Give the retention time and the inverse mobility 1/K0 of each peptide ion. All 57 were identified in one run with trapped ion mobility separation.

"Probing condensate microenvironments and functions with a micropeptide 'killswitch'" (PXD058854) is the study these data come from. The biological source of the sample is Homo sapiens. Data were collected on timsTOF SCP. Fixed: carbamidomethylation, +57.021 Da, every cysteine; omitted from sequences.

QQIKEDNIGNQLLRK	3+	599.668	24.8	0.867
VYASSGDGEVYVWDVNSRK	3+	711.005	33.5	0.957
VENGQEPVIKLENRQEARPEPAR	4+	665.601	21.0	0.901
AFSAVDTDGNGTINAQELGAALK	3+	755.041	43.2	0.985
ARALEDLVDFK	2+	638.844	38.1	0.949
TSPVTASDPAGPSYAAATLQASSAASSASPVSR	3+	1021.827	38.1	1.072
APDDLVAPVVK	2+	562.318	32.3	0.895
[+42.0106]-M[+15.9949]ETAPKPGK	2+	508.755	11.5	0.823
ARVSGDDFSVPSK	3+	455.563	20.4	0.729
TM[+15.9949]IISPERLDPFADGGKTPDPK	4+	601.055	39.5	0.934
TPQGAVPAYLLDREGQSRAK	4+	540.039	29.4	0.794
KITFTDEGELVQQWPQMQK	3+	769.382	41.8	0.911
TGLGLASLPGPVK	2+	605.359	41.0	0.913
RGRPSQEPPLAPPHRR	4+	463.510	12.3	0.771
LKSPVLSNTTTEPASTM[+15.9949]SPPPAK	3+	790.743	24.8	0.939
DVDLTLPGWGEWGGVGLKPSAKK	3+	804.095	50.7	0.986
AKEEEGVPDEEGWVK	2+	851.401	25.7	1.043
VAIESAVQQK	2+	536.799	19.2	0.840
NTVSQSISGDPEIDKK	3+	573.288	19.6	0.849
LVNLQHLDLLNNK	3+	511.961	41.4	0.761
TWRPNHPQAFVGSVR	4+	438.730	25.3	0.768
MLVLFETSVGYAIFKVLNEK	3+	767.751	63.5	1.027
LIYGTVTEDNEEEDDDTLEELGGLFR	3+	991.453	59.1	1.129
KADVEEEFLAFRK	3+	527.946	34.8	0.812
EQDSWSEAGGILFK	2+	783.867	44.4	1.020
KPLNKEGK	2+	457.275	11.4	0.808
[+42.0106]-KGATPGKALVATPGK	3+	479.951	21.7	0.790
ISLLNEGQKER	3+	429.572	30.9	0.787
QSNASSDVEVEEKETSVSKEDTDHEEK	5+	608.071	16.0	0.835
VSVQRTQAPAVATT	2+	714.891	19.4	0.969
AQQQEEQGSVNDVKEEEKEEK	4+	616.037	13.1	0.847
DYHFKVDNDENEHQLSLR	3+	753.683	27.7	0.948
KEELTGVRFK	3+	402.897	19.2	0.722
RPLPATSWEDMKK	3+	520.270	24.0	0.825
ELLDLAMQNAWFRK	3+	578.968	50.2	0.836
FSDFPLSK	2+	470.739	32.5	0.780
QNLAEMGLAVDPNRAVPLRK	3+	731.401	37.8	0.958
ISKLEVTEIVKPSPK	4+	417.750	29.6	0.790
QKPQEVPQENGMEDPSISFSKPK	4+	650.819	28.3	0.904
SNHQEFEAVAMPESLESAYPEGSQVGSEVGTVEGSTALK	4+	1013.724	45.9	1.143
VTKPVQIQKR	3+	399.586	11.4	0.733
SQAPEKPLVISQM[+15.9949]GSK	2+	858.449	26.7	1.061
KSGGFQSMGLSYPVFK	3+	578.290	41.5	0.832
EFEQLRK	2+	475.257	14.7	0.812
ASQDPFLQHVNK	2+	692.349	22.9	0.966
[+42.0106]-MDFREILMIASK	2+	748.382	62.2	1.027
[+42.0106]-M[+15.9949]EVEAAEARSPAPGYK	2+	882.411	24.7	1.125
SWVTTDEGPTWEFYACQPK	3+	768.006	47.3	0.958
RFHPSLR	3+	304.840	13.5	0.649
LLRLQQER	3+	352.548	17.9	0.688
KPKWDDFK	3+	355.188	17.6	0.661
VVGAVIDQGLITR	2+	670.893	37.6	0.972
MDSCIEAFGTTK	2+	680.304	29.5	0.954
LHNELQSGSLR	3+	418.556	17.2	0.764
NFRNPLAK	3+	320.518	21.8	0.654
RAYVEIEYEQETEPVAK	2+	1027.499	29.3	1.176
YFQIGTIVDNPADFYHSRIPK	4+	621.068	45.5	0.838